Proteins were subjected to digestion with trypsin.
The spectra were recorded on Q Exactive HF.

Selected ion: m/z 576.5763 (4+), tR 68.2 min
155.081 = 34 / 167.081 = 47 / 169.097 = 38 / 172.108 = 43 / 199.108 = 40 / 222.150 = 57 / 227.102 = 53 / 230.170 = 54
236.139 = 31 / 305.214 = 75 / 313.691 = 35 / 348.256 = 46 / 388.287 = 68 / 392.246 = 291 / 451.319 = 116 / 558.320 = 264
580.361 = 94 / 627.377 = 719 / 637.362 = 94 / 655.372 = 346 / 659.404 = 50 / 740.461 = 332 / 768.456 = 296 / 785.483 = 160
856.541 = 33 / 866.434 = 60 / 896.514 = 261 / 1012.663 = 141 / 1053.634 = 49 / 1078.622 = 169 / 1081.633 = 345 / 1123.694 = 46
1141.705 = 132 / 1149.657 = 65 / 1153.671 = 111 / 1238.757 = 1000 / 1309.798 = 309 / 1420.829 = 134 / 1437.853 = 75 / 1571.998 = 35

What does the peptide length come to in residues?
A total of 12 residues.

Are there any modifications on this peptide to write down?
Yes. Mods: a TMTpro tag on the N-terminus, phosphorylation on S3, a TMTpro tag on K10 and a TMTpro tag on K12.

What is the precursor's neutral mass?
In daltons, 2302.276, from (m/z − 1.00728) × 4.

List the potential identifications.
(tmtpro)-SPS(ph)PLQAPEK(tmtpro)EK(tmtpro)
Chance of being right: 98%

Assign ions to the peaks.
  1238.757 y5
  655.372 b4-H3PO4
  1309.798 y6
  768.456 b5-H3PO4
  392.246 b1
  558.320 b3-H3PO4
  896.514 b6-H3PO4
  1012.663 y3
  1420.829 y7-NH3
  1141.705 y4
  451.319 y1
  580.361 y2
  305.214 cleaved tag
  1437.853 y7
  866.434 b5
  227.102 PE internal
  659.404 PEK(tmtpro) internal
  1123.694 y4-H2O
  199.108 PE-CO internal
  169.097 AP internal

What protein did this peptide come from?
EFR3 homolog B (Efr3b, A0A8I5ZM57), residues 214 to 225.